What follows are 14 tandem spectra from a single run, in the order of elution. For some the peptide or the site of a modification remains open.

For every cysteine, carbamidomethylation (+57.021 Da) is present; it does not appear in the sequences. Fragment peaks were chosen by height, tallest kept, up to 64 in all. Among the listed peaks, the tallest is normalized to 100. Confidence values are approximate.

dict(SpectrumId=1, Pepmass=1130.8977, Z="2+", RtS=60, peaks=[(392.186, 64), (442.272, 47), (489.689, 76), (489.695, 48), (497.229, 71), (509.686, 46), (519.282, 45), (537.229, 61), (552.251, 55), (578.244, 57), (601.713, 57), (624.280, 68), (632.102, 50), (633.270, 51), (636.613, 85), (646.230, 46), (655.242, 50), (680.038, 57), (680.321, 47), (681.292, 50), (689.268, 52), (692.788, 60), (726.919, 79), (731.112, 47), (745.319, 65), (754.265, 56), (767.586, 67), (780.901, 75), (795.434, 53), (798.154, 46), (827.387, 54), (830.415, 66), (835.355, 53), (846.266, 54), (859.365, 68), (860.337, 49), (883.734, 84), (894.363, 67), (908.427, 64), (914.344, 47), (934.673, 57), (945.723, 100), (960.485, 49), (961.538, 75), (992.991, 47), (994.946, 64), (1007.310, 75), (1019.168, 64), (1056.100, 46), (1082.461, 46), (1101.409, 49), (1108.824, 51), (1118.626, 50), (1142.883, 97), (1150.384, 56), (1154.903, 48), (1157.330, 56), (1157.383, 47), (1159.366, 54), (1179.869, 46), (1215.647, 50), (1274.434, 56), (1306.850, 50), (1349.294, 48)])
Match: unidentified

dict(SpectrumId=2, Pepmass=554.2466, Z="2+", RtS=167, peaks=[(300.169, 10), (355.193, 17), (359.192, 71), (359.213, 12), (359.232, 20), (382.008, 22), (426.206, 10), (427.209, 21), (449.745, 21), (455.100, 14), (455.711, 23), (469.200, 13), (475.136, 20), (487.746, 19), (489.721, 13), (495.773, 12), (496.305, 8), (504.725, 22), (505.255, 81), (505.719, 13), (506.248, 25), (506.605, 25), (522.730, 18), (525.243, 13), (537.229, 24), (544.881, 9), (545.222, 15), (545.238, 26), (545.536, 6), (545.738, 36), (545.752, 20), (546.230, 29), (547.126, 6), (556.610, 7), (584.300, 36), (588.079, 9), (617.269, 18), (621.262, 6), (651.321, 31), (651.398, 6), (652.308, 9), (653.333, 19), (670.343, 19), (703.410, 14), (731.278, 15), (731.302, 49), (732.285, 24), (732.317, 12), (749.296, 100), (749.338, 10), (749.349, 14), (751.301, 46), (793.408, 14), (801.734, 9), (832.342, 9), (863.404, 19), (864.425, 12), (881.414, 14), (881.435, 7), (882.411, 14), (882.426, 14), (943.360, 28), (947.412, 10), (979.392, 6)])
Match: none found

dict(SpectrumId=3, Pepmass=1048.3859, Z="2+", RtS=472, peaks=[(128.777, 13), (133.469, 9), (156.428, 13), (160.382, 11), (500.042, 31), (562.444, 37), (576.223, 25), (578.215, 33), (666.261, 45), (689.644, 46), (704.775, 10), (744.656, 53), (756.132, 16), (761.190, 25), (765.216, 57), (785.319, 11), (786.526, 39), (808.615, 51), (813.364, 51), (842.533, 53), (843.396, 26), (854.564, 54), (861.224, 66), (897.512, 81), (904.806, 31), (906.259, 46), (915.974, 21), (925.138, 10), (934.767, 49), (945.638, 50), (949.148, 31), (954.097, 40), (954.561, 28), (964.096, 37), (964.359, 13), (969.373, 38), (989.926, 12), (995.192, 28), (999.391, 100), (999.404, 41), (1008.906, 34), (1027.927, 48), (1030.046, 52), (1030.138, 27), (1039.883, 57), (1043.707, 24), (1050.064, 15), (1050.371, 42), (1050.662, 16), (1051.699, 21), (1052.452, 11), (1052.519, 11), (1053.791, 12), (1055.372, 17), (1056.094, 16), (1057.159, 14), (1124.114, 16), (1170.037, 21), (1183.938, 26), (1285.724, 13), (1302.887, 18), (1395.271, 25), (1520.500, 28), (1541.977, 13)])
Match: unknown

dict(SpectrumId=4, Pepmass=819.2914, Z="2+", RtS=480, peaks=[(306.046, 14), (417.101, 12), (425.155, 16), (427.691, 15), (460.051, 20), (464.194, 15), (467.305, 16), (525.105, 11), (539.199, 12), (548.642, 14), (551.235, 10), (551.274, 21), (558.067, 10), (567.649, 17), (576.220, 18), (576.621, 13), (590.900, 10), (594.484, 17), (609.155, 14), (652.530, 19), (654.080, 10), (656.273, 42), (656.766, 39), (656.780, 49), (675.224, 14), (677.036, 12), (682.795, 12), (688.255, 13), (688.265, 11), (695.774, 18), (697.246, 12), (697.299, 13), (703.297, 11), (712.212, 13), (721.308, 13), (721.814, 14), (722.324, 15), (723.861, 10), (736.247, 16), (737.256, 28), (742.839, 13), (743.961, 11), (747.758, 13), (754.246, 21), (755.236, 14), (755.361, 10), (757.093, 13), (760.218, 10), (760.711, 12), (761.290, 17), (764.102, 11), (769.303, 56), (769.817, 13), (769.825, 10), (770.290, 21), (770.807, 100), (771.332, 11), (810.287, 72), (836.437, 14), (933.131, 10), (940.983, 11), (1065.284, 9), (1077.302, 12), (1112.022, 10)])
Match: unknown

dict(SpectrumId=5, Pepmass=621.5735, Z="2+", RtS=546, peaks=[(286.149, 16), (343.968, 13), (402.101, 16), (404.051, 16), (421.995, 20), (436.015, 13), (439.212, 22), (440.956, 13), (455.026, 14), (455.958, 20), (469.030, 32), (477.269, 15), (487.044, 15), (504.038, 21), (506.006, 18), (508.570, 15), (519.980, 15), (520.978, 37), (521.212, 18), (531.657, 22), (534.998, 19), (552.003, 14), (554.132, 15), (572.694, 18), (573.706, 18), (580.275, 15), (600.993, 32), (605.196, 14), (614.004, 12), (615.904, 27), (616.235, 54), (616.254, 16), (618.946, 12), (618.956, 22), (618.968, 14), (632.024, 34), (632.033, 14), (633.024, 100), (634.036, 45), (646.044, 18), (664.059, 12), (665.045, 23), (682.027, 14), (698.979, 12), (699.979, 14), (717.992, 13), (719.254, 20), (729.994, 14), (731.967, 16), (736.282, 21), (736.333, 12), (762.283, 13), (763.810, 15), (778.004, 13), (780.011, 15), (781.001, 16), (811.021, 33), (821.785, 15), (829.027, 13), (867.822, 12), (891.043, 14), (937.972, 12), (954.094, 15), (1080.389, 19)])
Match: unknown

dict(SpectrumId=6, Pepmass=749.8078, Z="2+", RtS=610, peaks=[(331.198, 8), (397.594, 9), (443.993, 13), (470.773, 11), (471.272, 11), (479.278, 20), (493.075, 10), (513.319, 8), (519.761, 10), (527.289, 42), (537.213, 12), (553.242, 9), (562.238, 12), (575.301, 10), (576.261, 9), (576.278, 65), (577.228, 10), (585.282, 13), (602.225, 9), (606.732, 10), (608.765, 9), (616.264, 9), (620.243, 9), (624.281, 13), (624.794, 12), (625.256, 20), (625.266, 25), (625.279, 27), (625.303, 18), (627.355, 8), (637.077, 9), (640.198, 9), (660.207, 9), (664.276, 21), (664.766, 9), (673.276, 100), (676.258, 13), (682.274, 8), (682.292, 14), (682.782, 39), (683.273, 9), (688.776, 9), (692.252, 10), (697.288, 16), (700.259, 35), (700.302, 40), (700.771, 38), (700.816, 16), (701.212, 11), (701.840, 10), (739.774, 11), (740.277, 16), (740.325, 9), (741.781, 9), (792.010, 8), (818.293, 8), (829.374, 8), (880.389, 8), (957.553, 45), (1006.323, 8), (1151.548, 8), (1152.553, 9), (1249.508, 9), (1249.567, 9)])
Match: no peptide assigned

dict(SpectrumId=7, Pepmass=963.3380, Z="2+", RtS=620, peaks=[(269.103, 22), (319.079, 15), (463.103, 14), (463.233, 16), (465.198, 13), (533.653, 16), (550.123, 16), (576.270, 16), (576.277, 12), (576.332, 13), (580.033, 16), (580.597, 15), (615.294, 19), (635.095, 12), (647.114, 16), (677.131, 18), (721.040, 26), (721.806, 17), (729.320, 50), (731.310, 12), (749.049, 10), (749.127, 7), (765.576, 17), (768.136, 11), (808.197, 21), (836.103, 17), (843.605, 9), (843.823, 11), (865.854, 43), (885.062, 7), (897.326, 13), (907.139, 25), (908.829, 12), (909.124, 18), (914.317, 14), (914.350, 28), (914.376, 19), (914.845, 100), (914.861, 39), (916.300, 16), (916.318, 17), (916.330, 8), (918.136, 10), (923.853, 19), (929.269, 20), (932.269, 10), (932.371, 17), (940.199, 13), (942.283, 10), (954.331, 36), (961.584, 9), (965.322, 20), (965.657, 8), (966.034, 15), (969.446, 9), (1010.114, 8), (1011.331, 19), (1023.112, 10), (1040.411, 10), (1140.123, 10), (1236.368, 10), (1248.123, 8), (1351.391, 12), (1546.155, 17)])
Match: unidentified

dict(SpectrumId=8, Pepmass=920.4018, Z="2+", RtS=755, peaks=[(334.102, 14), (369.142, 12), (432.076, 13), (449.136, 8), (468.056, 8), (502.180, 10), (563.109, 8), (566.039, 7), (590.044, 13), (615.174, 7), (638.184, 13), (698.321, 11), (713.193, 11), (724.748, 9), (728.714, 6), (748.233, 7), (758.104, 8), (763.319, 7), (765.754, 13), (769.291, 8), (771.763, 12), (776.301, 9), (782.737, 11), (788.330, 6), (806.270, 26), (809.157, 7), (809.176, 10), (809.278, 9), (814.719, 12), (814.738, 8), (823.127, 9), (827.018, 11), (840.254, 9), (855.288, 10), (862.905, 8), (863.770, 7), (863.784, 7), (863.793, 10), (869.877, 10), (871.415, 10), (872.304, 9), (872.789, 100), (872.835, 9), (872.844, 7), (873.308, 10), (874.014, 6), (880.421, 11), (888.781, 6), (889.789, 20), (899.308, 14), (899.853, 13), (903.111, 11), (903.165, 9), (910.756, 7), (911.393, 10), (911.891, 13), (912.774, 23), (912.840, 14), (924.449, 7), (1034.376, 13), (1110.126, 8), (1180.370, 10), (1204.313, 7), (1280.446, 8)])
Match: no reliable match

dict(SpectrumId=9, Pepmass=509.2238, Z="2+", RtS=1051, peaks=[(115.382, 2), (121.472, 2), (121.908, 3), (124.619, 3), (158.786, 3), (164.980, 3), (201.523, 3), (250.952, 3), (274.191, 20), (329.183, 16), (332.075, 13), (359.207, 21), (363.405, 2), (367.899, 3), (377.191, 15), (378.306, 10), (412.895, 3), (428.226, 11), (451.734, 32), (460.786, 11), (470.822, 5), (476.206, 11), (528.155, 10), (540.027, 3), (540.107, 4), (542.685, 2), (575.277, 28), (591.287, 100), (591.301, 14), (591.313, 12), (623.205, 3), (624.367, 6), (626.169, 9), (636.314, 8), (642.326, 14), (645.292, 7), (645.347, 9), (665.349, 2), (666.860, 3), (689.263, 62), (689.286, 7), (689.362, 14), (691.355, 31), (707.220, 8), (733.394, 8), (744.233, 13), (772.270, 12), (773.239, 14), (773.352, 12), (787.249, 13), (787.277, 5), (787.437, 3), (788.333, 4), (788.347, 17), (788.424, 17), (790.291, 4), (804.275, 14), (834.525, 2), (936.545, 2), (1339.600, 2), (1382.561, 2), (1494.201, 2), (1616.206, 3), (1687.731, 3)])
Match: GATVYS[Phospho]PSR (30%)
Fragment annotation: y3 = 359.207 | y5 = 689.263 | y6 = 788.333 | b4 = 329.183 | y4-H3PO4 = 428.226 | y5-H3PO4 = 591.287

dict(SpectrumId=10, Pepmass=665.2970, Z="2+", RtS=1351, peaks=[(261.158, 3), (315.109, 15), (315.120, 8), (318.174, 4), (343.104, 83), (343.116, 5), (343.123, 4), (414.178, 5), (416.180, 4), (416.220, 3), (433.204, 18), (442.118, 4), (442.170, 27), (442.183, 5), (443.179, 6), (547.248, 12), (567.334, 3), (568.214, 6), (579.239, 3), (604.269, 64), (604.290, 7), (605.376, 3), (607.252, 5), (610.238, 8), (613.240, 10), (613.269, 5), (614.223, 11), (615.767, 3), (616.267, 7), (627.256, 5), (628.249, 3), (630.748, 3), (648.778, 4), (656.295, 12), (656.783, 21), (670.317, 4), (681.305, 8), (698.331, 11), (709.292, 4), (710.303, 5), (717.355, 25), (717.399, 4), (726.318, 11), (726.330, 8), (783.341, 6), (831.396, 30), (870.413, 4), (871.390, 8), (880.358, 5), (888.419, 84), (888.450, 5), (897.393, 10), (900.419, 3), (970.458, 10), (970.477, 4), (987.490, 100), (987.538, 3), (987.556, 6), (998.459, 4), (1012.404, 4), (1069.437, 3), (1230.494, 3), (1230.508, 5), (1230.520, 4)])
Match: unassigned

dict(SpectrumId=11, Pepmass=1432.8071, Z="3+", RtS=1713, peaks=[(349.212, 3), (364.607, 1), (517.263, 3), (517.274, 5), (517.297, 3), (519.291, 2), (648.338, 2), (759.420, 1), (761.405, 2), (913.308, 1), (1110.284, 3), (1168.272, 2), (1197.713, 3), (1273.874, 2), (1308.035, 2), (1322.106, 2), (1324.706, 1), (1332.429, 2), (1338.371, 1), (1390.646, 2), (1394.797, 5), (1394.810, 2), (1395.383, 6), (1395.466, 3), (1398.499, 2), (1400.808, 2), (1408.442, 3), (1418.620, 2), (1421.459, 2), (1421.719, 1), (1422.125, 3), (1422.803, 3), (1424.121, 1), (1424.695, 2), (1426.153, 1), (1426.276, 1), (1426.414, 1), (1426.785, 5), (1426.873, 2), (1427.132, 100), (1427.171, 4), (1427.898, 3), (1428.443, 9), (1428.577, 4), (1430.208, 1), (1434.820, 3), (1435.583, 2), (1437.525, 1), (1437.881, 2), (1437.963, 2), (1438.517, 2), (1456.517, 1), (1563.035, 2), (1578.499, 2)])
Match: none found

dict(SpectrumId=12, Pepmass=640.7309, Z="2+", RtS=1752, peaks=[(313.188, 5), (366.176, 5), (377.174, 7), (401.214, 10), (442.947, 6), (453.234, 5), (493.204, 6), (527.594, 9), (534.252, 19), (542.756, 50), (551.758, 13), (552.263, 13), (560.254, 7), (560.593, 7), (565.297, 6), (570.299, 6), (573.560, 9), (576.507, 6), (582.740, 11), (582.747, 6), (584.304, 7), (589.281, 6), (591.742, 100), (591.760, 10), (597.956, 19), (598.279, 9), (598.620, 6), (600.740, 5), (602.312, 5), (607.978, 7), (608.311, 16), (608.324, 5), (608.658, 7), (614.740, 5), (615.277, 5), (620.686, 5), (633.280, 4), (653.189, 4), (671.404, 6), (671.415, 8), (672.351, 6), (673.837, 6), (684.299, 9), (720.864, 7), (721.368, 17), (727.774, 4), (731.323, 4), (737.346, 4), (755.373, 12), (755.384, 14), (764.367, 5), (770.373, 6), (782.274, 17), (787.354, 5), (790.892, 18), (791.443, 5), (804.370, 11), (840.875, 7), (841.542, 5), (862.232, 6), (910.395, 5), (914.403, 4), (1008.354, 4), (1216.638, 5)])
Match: unassigned

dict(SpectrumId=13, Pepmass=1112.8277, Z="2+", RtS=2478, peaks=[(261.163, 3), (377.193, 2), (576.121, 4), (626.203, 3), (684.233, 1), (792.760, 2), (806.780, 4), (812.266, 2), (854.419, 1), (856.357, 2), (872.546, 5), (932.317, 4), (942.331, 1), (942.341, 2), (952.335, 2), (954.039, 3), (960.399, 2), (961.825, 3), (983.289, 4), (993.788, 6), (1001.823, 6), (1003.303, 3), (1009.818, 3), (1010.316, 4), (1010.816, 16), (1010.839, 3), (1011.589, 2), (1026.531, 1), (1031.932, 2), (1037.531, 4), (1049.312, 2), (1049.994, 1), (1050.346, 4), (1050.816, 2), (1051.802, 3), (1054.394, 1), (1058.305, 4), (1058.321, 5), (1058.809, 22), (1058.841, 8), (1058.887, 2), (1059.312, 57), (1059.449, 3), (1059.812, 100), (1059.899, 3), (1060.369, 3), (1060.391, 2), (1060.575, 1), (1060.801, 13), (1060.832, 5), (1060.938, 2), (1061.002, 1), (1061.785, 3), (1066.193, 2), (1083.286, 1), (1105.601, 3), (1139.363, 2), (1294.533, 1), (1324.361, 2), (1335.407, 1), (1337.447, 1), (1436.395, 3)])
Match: none found

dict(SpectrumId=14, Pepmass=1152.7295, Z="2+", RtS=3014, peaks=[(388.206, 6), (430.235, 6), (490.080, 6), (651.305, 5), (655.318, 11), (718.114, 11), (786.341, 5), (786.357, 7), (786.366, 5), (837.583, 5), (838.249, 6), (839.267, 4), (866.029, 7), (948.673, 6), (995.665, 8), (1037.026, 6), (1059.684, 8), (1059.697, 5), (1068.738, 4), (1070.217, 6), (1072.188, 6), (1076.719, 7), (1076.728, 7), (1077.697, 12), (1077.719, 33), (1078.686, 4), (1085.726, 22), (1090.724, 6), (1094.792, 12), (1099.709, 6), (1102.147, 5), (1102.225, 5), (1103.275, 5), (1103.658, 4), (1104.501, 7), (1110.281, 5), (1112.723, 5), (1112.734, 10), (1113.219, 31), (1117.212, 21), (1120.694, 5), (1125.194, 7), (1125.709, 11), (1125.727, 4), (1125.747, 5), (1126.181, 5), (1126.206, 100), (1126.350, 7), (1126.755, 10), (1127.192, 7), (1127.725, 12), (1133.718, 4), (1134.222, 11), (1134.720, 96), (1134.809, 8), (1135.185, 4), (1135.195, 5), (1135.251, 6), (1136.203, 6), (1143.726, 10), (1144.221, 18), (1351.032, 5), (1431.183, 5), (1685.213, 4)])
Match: no peptide assigned

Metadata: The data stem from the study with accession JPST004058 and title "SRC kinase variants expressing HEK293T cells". The biological material was derived from Homo sapiens. Proteins were cut into peptides with trypsin.